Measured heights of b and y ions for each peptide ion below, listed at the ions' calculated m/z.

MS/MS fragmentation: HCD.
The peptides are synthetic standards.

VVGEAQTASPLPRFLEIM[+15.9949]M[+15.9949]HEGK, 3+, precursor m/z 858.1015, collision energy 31
1. 147.113;0.07 "y1"
2. 199.144;0.98 "b2"
3. 256.166;0.40 "b3"
4. 333.177;0.15 "y3"
5. 385.208;0.30 "b4"
6. 456.245;0.14 "b5"
7. 470.236;0.20 "y4"
8. 584.304;0.08 "b6"
9. 617.271;0.12 "y5"
10. 685.352;0.07 "b7"
11. 727.394;0.07 "b14^2"
12. 760.373;0.14 "y12^2"
13. 865.442;0.59 "y14^2"
14. 908.958;0.64 "y15^2"
15. 944.476;0.91 "y16^2"
16. 995.000;1.00 "y17^2"
17. 1053.557;0.11 "b11"
18. 1059.030;0.44 "y18^2"
19. 1094.548;0.62 "y19^2"
20. 1187.580;1.00 "y21^2"

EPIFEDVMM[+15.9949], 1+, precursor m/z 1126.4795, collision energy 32
1. 166.053;0.51 "y1"
2. 227.103;0.13 "b2"
3. 297.094;1.00 "y2"
4. 340.187;0.22 "b3"
5. 396.162;0.08 "y3"
6. 487.255;0.49 "b4"
7. 511.189;0.04 "y4"
8. 616.298;0.12 "b5"
9. 640.232;0.04 "y5"
10. 731.325;0.35 "b6"
11. 787.300;0.04 "y6"
12. 830.393;0.23 "b7"
13. 961.434;0.03 "b8"

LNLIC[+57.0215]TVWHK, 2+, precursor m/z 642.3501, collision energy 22
1. 147.113;0.17 "y1"
2. 228.134;0.81 "b2"
3. 284.172;0.20 "y2"
4. 341.218;0.89 "b3"
5. 415.703;0.03 "y6^2"
6. 454.302;0.20 "b4"
7. 470.251;0.21 "y3"
8. 472.245;0.03 "y7^2"
9. 528.787;0.54 "y8^2"
10. 569.319;0.13 "y4"
11. 585.808;0.44 "y9^2"
12. 614.333;0.06 "b5"
13. 670.367;0.19 "y5"
14. 715.381;0.03 "b6"
15. 814.449;0.04 "b7"
16. 830.398;1.00 "y6"
17. 943.482;0.62 "y7"
18. 1056.566;0.42 "y8"
19. 1137.587;0.11 "b9"
20. 1170.609;0.04 "y9"

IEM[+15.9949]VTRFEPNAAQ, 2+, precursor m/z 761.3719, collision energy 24
1. 147.076;0.78 "y1"
2. 218.114;0.53 "y2"
3. 243.134;0.10 "b2"
4. 289.151;0.10 "y3"
5. 390.169;0.09 "b3"
6. 403.194;0.02 "y4"
7. 489.238;0.04 "b4"
8. 500.246;1.00 "y5"
9. 511.752;0.03 "b8^2"
10. 560.279;0.04 "b9^2"
11. 590.285;0.02 "b5"
12. 617.300;0.18 "b10^2"
13. 629.289;0.05 "y6"
14. 640.309;0.02 "y11^2"
15. 652.819;0.57 "b11^2"
16. 688.337;0.36 "b12^2"
17. 704.830;0.01 "y12^2"
18. 746.387;0.09 "b6"
19. 776.357;0.03 "y7"
20. 893.455;0.08 "b7"
21. 932.458;0.04 "y8"
22. 1022.498;0.86 "b8"
23. 1033.506;0.07 "y9"
24. 1119.550;0.02 "b9"
25. 1132.575;0.05 "y10"
26. 1233.593;0.09 "b10"
27. 1279.610;0.04 "y11"
28. 1304.630;0.26 "b11"
29. 1375.667;0.39 "b12"
30. 1408.653;0.01 "y12"

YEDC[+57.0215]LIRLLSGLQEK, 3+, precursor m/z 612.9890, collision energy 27
1. 147.113;0.01 "y1"
2. 276.155;0.01 "y2"
3. 293.113;0.20 "b2"
4. 331.179;0.01 "y6^2"
5. 404.214;0.01 "y3"
6. 408.140;0.03 "b3"
7. 475.724;0.06 "b7^2"
8. 517.298;0.01 "y4"
9. 522.314;0.08 "y9^2"
10. 532.266;0.05 "b8^2"
11. 568.171;0.01 "b4"
12. 574.320;0.04 "y5"
13. 578.856;0.09 "y10^2"
14. 588.808;0.02 "b9^2"
15. 632.324;0.01 "b10^2"
16. 635.398;0.06 "y11^2"
17. 660.834;0.01 "b11^2"
18. 661.352;0.17 "y6"
19. 681.255;0.01 "b5"
20. 715.413;0.13 "y12^2"
21. 772.927;1.00 "y13^2"
22. 774.436;0.03 "y7"
23. 794.339;0.01 "b6"
24. 837.448;0.35 "y14^2"
25. 845.927;0.01 "b14^2"
26. 887.520;0.02 "y8"
27. 950.440;0.01 "b7"
28. 1063.524;0.02 "b8"